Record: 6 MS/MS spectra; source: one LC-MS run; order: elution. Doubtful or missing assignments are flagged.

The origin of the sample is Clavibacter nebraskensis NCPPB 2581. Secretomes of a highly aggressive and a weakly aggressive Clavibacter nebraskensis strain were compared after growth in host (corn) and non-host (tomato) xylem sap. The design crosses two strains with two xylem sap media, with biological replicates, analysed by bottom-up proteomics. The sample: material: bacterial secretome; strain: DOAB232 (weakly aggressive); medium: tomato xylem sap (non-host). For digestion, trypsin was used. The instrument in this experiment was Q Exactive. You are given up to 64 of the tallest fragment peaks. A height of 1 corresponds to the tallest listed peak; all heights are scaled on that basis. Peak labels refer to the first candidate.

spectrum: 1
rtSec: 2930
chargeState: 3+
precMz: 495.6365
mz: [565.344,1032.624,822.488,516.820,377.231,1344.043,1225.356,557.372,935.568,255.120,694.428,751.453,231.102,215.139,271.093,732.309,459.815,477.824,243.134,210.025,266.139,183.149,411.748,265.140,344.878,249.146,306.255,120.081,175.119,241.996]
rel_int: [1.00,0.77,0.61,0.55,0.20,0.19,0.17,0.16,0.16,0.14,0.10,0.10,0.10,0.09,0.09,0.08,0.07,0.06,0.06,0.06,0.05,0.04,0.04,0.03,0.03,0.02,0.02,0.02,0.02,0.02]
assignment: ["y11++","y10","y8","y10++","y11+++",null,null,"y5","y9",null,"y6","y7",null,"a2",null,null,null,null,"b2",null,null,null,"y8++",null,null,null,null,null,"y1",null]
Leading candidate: ELLPPIAGHGIVLR
Confidence: near certain
Formula: C69H117N19O17
Bonds covered: 9 of 13

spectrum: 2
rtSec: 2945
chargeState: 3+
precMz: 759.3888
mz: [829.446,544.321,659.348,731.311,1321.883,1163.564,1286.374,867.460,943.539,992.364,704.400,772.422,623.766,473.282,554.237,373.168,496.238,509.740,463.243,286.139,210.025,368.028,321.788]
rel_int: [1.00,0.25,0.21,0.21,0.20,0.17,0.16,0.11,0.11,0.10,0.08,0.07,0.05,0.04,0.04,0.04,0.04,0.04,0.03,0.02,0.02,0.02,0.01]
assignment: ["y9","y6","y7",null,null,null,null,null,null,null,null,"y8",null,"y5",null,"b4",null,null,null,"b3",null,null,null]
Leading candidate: ADVSPYGSGALAGSTLGLDAGAVAR
Confidence: very likely
Formula: C97H158N28O35
Bonds covered: 7 of 24

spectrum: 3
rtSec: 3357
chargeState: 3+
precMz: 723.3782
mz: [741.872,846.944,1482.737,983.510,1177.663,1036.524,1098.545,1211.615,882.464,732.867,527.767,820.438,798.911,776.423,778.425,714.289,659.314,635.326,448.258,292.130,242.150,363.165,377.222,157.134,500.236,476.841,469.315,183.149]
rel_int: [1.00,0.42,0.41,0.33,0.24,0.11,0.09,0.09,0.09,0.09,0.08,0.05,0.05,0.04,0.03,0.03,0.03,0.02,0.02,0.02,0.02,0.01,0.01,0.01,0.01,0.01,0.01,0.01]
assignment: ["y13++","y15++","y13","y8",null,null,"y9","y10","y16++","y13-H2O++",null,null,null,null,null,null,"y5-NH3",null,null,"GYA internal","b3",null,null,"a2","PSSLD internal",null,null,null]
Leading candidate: ALGYAPLPSSLDHAVQIMER
Confidence: very likely
Formula: C96H154N26O29S
Bonds covered: 7 of 19

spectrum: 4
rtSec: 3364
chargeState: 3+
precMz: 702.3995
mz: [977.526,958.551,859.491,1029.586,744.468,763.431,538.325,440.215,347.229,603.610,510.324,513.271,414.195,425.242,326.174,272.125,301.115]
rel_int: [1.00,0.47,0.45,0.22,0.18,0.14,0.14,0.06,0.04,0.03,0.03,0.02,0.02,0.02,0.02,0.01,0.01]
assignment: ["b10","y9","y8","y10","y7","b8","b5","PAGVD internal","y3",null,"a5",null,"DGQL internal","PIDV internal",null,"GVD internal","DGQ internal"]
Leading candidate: LPIDVPAGVDVAVDGQLVTVK
Confidence: very likely
Formula: C95H161N23O30
Bonds covered: 8 of 20

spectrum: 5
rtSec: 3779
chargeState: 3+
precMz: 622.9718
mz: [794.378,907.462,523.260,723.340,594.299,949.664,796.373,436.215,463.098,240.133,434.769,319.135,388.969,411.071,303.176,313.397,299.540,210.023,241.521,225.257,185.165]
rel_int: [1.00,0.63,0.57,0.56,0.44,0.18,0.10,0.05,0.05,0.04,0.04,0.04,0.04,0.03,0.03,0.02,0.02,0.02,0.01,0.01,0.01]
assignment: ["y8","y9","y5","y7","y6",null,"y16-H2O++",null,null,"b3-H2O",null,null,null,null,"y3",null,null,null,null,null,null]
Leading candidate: GSLAETAAQMLAEAGYAGR
Confidence: very likely
Formula: C78H127N23O28S
Bonds covered: 6 of 18

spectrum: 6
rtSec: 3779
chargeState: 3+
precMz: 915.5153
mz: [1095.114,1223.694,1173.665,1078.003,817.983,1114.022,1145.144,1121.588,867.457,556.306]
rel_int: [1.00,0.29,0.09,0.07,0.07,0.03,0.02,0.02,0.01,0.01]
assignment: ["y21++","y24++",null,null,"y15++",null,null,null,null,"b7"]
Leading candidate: AGAVTGVPSALADVPRDPVLVATLGELR
Confidence: toss-up